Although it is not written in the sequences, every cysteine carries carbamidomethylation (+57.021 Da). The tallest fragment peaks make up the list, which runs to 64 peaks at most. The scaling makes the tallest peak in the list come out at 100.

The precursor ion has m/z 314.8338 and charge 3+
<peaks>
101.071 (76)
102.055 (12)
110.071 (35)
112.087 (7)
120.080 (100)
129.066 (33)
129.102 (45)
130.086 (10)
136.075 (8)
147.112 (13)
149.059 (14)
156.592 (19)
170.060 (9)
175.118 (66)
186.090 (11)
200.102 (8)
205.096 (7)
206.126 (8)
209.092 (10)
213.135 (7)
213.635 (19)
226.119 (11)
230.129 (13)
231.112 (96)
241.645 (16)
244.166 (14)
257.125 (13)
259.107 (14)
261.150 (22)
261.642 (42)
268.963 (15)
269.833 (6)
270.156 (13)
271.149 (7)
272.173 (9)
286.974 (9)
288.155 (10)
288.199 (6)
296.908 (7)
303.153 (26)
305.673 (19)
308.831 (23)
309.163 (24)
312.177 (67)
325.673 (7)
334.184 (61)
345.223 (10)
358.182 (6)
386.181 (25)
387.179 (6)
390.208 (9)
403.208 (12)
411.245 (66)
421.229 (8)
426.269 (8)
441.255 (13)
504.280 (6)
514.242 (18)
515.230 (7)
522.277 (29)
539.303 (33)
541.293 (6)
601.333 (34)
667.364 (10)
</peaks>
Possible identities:
1. QFGAQVHR, very strong, 99%
Molecular formula: C41H63N15O11
Error: -3.8 ppm
Matched intensity: 60%
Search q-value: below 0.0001
Precursor neutral mass: 941.480 Da
Fragment annotation: y1+ at 175.118; y2+ at 312.177; y2++ at 156.592; y3+ at 411.245; y3++ at 206.126; y4+ at 539.303; y4++ at 270.156; y5++ at 305.673; y6+ at 667.364; y6++ at 334.184; y4-NH3+ at 522.277; y4-NH3++ at 261.642; y6-NH3++ at 325.673; b2-NH3+ at 259.107; b4-H2O+ at 386.181; b5-H2O+ at 514.242; a1+ at 101.071; prec-H2O+++ at 308.831; GA internal at 129.066; AQ internal at 200.102; FG internal at 205.096; GAQ internal at 257.125; Imm-H at 110.071; Imm-R-NH3 at 112.087; Imm-F at 120.080; prec-H2O+++ isotope at 309.163

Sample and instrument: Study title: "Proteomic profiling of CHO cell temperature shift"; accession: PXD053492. This one is from Cricetulus griseus. Sample details: strain: CHO-K1 (monoclonal antibody producing); material: cells; medium: SFM-II; treatment: temperature shift to 31 °C. The proteins were cleaved with trypsin. Instrument used: Orbitrap Eclipse. Fragmentation used: HCD.